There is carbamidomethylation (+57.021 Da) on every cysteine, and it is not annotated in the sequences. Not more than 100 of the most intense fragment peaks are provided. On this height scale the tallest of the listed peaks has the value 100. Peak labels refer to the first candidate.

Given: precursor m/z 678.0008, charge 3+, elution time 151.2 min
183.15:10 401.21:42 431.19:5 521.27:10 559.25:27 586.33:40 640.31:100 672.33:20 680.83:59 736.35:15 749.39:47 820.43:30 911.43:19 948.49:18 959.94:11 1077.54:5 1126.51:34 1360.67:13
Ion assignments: 640.31 [y16+++] | 680.83 [y11++] | 749.39 [y6] | 401.21 [y3] | 586.33 [y5] | 820.43 [y7] | 559.25 [internal PGFEQ] | 672.33 [b6] | 911.43 [y15++] | 948.49 [y8] | 736.35 [y12-NH3++] | 1360.67 [y11] | 959.94 [y16++] | 183.15 [a2] | 431.19 [internal PGFE] | 1077.54 [y9]
Likeliest peptide: IPGFEQPWEQAYGKPER - high
Elemental formula: C94H134N24O27
Explained intensity: 91%
Bonds covered: 9 of 16
Source protein: Phosphoribosylformylglycinamidine synthase (purL, Q88P16)
Protein positions: 340-356
Residues the ladder does not order: G3-Q6, P7-W8, G13-K14, P15-R17

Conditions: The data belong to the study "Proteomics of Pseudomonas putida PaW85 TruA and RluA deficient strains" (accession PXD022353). This sample is of Pseudomonas putida KT2440 origin. Experimental condition: strain: PaW85 (KT2440 isogenic); material: whole cells; genotype: truA deletion; medium: M9 glucose + casamino acids; time: mid-log phase. The protease here was trypsin. Instrument used: LTQ Orbitrap XL.